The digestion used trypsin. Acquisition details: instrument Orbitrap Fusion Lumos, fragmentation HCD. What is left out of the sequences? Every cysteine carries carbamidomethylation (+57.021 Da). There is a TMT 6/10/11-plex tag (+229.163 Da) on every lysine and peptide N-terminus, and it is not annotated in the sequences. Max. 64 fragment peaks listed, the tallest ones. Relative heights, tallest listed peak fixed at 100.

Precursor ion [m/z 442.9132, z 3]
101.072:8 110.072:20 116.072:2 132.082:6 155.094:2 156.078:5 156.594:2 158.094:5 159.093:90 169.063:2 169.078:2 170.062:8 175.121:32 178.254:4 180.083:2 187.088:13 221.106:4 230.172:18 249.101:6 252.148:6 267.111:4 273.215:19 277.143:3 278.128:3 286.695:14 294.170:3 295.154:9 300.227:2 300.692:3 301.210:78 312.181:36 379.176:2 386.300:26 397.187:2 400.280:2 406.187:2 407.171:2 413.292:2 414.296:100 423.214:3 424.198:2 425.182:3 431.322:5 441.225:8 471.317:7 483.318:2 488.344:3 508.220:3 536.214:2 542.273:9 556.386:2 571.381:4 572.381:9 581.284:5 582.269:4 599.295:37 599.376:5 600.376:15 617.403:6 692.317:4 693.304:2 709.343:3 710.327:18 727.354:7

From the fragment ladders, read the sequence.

Precursor m/z 442.9132, charge 3+, neutral mass 1325.718 Da.

y series, reading in from the C-terminus, initial value water plus a proton (19.018):
y1 175.121: +156.103 = R
y2 312.181: +137.060 = H
y3 441.225: +129.044 = tentatively E
y4 542.273: +101.048 = T
y5 599.295: +57.022 = G
y6 727.354: +128.059 = Q
The last y ion falls 599.37 short of MH+, which corresponds to residues left unassigned

b series, read from the N-terminus, beginning at a proton (1.007):
b1 301.210: +300.203 = A with the terminal +229.16
b2 414.296: +113.086 = L/I
b3 600.376: +186.080 = W

Sequence with mass gaps: ALWQGT{129.044}HR. Any L could be I.

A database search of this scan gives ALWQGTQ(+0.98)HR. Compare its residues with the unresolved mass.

The gap of 129.044 is Q(+0.98), calculated 129.043.
The whole peptide comes to 1325.704 Da, against 1325.718 measured.

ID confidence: secure
Assigned peaks:
Q immonium	101.072
H immonium	110.072
y2++	156.594
y1-NH3	158.094
W immonium	159.093
y1	175.121
tag ion	230.172
int(Q(+0.98)H)	267.111
a1	273.215
y2-H2O	294.170
y2-NH3	295.154
b1	301.210
y2	312.181
a2	386.300
b2	414.296
y3-H2O	423.214
y3-NH3	424.198
int(GTQ(+0.98)H)	425.182
y3	441.225
y4	542.273
a3	572.381
y5-H2O	581.284
y5-NH3	582.269
y5	599.295
b3	600.376
y6-H2O	709.343
y6-NH3	710.327
y6	727.354